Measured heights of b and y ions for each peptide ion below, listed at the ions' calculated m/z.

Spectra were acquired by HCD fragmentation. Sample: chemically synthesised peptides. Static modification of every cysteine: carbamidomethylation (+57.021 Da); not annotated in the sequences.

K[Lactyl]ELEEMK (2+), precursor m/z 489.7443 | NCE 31
147.1128 | 753 (y1+)
278.1533 | 586 (y2+)
330.1660 | 704 (b2+)
407.1959 | 209 (y3+)
443.2500 | 308 (b3+)
536.2385 | 371 (y4+)
572.2926 | 175 (b4+)
649.3225 | 1000 (y5+)
701.3352 | 254 (b5+)
778.3651 | 635 (y6+)
832.3757 | 20 (b6+)

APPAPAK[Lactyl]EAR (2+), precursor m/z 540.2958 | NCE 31
169.0972 | 530 (b2+)
175.1190 | 145 (y1+)
246.1561 | 93 (y2+)
266.1499 | 146 (b3+)
337.1870 | 128 (b4+)
372.2060 | 134 (y6++)
407.7245 | 18 (y7++)
434.2398 | 19 (b5+)
456.2509 | 129 (y8++)
504.7773 | 514 (y9++)
505.2769 | 196 (b6+)
743.4046 | 369 (y6+)
814.4418 | 76 (y7+)
911.4945 | 1000 (y8+)
1008.5472 | 10 (y9+)

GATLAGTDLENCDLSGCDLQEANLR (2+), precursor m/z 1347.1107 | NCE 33
175.1190 | 425 (y1+)
230.1135 | 678 (b3+)
288.2030 | 206 (y2+)
343.1976 | 192 (b4+)
402.2459 | 375 (y3+)
414.2347 | 159 (b5+)
473.2831 | 518 (y4+)
602.3256 | 422 (y5+)
730.3842 | 308 (y6+)
843.4683 | 559 (y7+)
958.4952 | 367 (y8+)
1118.5259 | 212 (y9+)
1175.5474 | 625 (y10+)
1262.5793 | 1000 (y11+)
1375.6635 | 474 (y12+)
1490.6904 | 258 (y13+)
1650.7211 | 153 (y14+)
1764.7639 | 267 (y15+)

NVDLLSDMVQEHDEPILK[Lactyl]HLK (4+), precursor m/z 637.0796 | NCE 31
147.1128 | 80 (y1+)
199.1315 | 7 (y3++)
214.1186 | 1000 (b2+)
260.1969 | 91 (y2+)
299.1896 | 9 (y4++)
329.1456 | 495 (b3+)
355.7316 | 12 (y5++)
397.2558 | 327 (y3+)
412.2737 | 4 (y6++)
442.2296 | 163 (b4+)
460.8000 | 164 (y7++)
520.2790 | 6 (y12+++)
525.3213 | 21 (y8++)
553.3018 | 32 (y13+++)
555.3137 | 52 (b5+)
582.8348 | 2 (y9++)
596.9819 | 26 (y14+++)
597.3719 | 196 (y4+)
635.3243 | 14 (y15+++)
642.3457 | 8 (b6+)
651.3643 | 121 (y10++)
664.3350 | 58 (y16+++)
702.0296 | 51 (y17+++)
710.4559 | 232 (y5+)
715.8856 | 67 (y11++)
748.8380 | 5 (b13++)
757.3727 | 29 (b7+)
779.9149 | 106 (y12++)
800.4019 | 4 (b20+++)
813.3593 | 10 (b14++)
823.5400 | 71 (y6+)
829.4490 | 248 (y13++)
888.4131 | 6 (b8+)
894.9693 | 340 (y14++)
920.5928 | 275 (y7+)
952.4827 | 281 (y15++)
974.9697 | 8 (b17++)
987.4816 | 127 (b9+)
995.9988 | 901 (y16++)
1049.6354 | 78 (y8+)
1052.5408 | 314 (y17++)
1109.0829 | 6 (y18++)
1164.6624 | 131 (y9+)
1166.5963 | 5 (y19++)
1301.7212 | 104 (y10+)
1430.7638 | 42 (y11+)
1558.8224 | 16 (y12+)

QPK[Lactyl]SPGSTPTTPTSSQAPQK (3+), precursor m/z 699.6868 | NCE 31
147.1128 | 163 (y1+)
226.1186 | 17 (b2+)
275.1714 | 268 (y2+)
334.1741 | 28 (b6++)
372.2242 | 311 (y3+)
373.1956 | 45 (y7++)
426.2347 | 40 (b3+)
428.2140 | 19 (b8++)
443.2613 | 138 (y4+)
472.2458 | 395 (y9++)
513.2667 | 28 (b4+)
522.7697 | 205 (y10++)
571.3198 | 63 (y5+)
621.8199 | 152 (y12++)
626.3144 | 12 (b12++)
658.3519 | 141 (y6+)
676.8383 | 28 (b13++)
745.3839 | 143 (y7+)
754.3730 | 108 (b7+)
846.4316 | 131 (y8+)
855.4207 | 145 (b8+)
943.4843 | 1000 (y9+)
1044.5320 | 147 (y10+)
1053.5211 | 98 (b10+)
1145.5797 | 14 (y11+)
1242.6324 | 31 (y12+)

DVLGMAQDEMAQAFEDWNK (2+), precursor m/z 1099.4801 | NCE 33
147.1128 | 309 (y1+)
215.1026 | 776 (b2+)
261.1557 | 723 (y2+)
328.1867 | 361 (b3+)
385.2082 | 1000 (b4+)
447.2350 | 563 (y3+)
516.2487 | 186 (b5+)
562.2620 | 630 (y4+)
587.2858 | 123 (b6+)
691.3046 | 649 (y5+)
830.3713 | 146 (b8+)
838.3730 | 784 (y6+)
909.4101 | 938 (y7+)
1037.4686 | 259 (y8+)
1108.5059 | 577 (y9+)
1239.5463 | 467 (y10+)
1368.5889 | 302 (y11+)
1483.6158 | 472 (y12+)
1611.6744 | 251 (y13+)
1682.7115 | 205 (y14+)

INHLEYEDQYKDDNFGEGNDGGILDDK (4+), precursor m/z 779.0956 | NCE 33
147.1128 | 295 (y1+)
228.1343 | 172 (b2+)
262.1397 | 848 (y2+)
365.1932 | 665 (b3+)
377.1667 | 761 (y3+)
478.2773 | 301 (b4+)
490.2508 | 1000 (y4+)
507.7300 | 66 (b8++)
571.7593 | 58 (b9++)
603.3348 | 185 (y5+)
607.3198 | 461 (b5+)
660.3563 | 286 (y6+)
717.3777 | 961 (y7+)
770.3832 | 270 (b6+)
774.8519 | 67 (b12++)
832.4047 | 498 (y8+)
889.3868 | 476 (b14++)
899.4258 | 270 (b7+)
946.4476 | 202 (y9+)
962.9210 | 107 (b15++)
986.4319 | 324 (y18++)
1003.4691 | 685 (y10+)
1014.4527 | 293 (b8+)
1132.5117 | 220 (y11+)
1142.5112 | 268 (b9+)
1172.4960 | 97 (y21++)
1189.5331 | 143 (y12+)
1305.5746 | 344 (b10+)